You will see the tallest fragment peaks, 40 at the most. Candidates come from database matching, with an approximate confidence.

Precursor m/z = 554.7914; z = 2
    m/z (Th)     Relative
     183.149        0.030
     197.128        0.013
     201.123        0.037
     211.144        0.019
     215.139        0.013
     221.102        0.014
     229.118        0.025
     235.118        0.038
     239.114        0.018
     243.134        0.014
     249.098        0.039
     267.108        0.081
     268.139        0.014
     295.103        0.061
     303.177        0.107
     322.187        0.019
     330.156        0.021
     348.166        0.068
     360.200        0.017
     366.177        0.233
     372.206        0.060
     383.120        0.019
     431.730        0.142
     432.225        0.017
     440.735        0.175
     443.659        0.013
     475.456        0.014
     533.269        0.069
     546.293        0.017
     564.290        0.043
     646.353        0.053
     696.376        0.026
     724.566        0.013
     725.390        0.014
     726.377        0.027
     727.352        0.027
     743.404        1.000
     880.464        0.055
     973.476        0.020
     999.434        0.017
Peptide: VEHPITEQR - confident, 99%
Mods: none
Molecular formula: C47H77N15O16
Monoisotopic mass: 1107.5673 Da
Share of listed intensity explained: 86%
Bonds covered: 6 of 8
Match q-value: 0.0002
Protein: Biotin carboxylase (accC, Q8KG13)
Cleavage: one end was not made by the enzyme
Residues whose order the peaks leave open: V1-E2, Q8-R9
Explained peaks:
183.149 → int PI-CO
197.128 → int IT-H2O
201.123 → a2
211.144 → int PI
215.139 → int IT
229.118 → b2
235.118 → int HP
239.114 → int EH-CO
249.098 → int EH-H2O
267.108 → int EH
303.177 → y2
348.166 → b3-H2O
366.177 → b3
372.206 → y6 2+
431.730 → y7-H2O 2+
432.225 → y3
440.735 → y7 2+
533.269 → y4
646.353 → y5
725.390 → y6-H2O
726.377 → y6-NH3
743.404 → y6
880.464 → y7

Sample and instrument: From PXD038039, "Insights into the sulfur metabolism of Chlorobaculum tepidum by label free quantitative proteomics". The sample comes from Chlorobaculum tepidum TLS. Recorded for this sample: material: whole cell lysate; time: 20 hours post incubation. The protein sample was treated with trypsin for digestion. Dissociation method: HCD.